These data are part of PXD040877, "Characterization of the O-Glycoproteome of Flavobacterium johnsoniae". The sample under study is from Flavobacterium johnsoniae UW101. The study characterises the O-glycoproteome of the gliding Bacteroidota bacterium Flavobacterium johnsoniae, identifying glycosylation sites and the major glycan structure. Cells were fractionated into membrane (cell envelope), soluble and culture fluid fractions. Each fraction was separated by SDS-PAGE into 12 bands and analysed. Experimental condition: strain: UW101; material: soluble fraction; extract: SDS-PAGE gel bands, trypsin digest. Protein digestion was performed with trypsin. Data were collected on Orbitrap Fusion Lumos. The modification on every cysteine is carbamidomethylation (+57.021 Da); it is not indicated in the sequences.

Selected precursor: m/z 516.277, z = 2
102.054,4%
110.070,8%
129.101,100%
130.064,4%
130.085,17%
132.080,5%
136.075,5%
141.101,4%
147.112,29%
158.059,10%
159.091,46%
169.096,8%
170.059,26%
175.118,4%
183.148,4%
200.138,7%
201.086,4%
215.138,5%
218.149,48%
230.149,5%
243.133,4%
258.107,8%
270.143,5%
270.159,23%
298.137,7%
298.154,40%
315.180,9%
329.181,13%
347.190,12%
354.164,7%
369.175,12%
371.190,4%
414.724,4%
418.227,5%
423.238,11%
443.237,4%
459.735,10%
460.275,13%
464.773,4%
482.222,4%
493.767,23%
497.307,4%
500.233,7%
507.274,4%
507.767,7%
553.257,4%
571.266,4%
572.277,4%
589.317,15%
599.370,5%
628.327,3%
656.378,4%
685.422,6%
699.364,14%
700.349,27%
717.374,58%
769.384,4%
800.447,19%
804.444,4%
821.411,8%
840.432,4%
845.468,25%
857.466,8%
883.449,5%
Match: WKQEIEAK - 0.99
Modifications: none
Theoretical neutral mass: 1030.5447 Da
Cleavages seen: 7 of 7
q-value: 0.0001
Taxon: Flavobacterium johnsoniae
Assignments: 102.054 is immonium E, 129.101 is y1-H2O, 130.085 is y1-NH3, 147.112 is y1, 159.091 is immonium W, 200.138 is y2-H2O, 201.086 is int EA, 215.138 is int EI-CO, 218.149 is y2, 243.133 is int EI, 258.107 is int QE, 298.154 is b2-NH3, 315.180 is b2, 329.181 is y3-H2O, 347.190 is y3, 371.190 is int QEI, 414.724 is y7-NH3++, 423.238 is y7++, 443.237 is b3, 460.275 is y4, 500.233 is int QEIE, 507.274 is precursor-H2O++, 507.767 is precursor-NH3++, 572.277 is b4, 589.317 is y5, 699.364 is y6-H2O, 700.349 is y6-NH3, 717.374 is y6, 845.468 is y7